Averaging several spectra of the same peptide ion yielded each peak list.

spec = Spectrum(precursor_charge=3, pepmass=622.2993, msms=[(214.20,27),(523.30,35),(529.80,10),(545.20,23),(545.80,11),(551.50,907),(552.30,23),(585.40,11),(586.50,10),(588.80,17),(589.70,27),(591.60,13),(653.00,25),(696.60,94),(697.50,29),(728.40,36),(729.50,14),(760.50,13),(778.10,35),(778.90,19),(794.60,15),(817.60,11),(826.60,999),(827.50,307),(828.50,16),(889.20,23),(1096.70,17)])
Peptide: VNPYSAGMGLM[+15.9949]PGHVYR
Certainty: 0.80
Close rivals: VNPYSAGM[+15.9949]GLMPGHVYR (prob. 0.05)
Positional isomers that this scan does not fully resolve.
Protein match: 4-aminobutyrate aminotransferase GabT (gabT, P22256) | Location: 152-168 | Taxon: Escherichia coli
Matched peaks (best match): 214.20 = b2, 523.30 = y9^2, 551.50 = y15^3, 653.00 = y12^2, 696.60 = y13^2, 728.40 = y6, 729.50 = y6 13C, 778.10 = y14^2, 826.60 = y15^2

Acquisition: Sample from Escherichia coli. Fragmentation by CID. Fragment tolerance: 0.5 m/z.